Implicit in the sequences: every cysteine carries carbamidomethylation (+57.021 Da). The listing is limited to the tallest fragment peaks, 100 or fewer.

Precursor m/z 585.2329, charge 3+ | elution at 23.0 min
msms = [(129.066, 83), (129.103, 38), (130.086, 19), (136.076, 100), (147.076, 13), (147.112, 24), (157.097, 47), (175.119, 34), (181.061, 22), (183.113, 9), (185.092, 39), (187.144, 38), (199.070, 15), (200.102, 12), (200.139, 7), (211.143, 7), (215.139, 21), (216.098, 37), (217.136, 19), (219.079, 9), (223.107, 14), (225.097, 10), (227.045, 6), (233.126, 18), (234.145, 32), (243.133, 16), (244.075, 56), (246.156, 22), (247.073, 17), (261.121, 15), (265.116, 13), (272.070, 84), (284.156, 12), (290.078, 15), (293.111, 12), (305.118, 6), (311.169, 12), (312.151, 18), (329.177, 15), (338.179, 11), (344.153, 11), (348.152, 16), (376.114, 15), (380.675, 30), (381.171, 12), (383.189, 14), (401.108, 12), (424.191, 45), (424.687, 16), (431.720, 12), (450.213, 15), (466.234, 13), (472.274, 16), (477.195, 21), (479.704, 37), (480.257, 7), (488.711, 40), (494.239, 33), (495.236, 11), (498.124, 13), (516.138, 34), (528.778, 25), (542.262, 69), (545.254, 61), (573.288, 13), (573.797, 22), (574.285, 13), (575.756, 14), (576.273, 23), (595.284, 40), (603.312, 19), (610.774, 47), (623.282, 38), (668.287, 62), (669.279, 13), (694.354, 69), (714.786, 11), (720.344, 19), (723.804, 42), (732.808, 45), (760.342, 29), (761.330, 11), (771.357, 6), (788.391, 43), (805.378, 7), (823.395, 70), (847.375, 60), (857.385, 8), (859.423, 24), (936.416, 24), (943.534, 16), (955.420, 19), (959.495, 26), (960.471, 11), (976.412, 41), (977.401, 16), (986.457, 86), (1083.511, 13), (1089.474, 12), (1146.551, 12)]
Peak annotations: 175.119 = y1 | 494.239 = y4 | 623.282 = y5 | 760.342 = y6 | 380.675 = y6++ | 847.375 = y7 | 424.191 = y7++ | 976.412 = y8 | 488.711 = y8++ | 545.254 = y9++ | 610.774 = y10++ | 668.287 = y11++ | 732.808 = y12++ | 290.078 = b2 | 479.704 = y8-H2O++ | 723.804 = y12-H2O++ | 272.070 = b2-H2O | 401.108 = b3-H2O | 516.138 = b4-H2O
Leading candidate: ECEDMLESHESMTR - very high, 99%
Modifications: only the fixed ones; Elemental formula: C67H108N20O29S3; Calculated mass: 1752.6753 Da; Intensity explained: 30%; Organism: Psylliodes chrysocephalus; Precursor neutral mass: 1752.677 Da; Residues whose order the peaks leave open: E1-C2, S11-T13

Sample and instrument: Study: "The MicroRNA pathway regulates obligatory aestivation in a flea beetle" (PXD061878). Sample from Psylliodes chrysocephalus. Whole bodies of four females pooled, urea/thiourea extraction, chloroform/methanol precipitation, trypsin digestion in RapiGest, C18 StageTip cleanup; nano-LC reversed phase on Q Exactive HF, data-dependent top-10 HCD, label-free quantification in MaxQuant. The protein sample was treated with trypsin for digestion. Tandem mass spectra were obtained by HCD.